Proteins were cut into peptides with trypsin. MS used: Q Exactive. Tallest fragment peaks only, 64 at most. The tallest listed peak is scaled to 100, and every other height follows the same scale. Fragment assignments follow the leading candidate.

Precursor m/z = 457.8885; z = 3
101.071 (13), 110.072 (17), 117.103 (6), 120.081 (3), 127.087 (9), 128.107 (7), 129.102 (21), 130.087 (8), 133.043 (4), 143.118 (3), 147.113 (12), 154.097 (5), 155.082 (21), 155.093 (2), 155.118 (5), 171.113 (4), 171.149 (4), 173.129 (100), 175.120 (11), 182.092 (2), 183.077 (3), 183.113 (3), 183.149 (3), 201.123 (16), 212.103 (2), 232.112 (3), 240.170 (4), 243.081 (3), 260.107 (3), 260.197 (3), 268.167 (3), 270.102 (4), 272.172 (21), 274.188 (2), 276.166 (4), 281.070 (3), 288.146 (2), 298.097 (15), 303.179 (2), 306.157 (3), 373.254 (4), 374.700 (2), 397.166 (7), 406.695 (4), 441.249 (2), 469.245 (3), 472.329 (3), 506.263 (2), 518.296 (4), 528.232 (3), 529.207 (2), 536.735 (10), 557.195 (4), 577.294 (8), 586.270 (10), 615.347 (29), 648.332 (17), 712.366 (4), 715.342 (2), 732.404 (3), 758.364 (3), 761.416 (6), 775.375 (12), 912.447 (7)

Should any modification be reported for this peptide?
Yes, list carbamidomethylation on C4 and carbamidomethylation on C6.

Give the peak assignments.
147.113 y1
260.197 y2
518.296 y5
615.347 y6
775.375 y7
912.447 y8
536.735 y9++
586.270 y10++
201.123 b2
129.102 y1-H2O
130.087 y1-NH3
183.113 b2-H2O
173.129 a2
232.112 internal VC[Carbamidomethyl]-CO
260.107 internal VC[Carbamidomethyl]
270.102 internal C[Carbamidomethyl]H-CO
298.097 internal C[Carbamidomethyl]H
397.166 internal VC[Carbamidomethyl]H
557.195 internal VC[Carbamidomethyl]HC[Carbamidomethyl]
110.072 imm H
133.043 imm C(cam)

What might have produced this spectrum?
TVVC[Carbamidomethyl]HC[Carbamidomethyl]PGSNLK (very strong, 99%)
Looks chimeric with: GPIAATETR/2 at m/z 458.25, with b2 155.082, y1 175.120, b3 268.167, y2 276.166, y5 577.294, y6 648.332, y7 761.416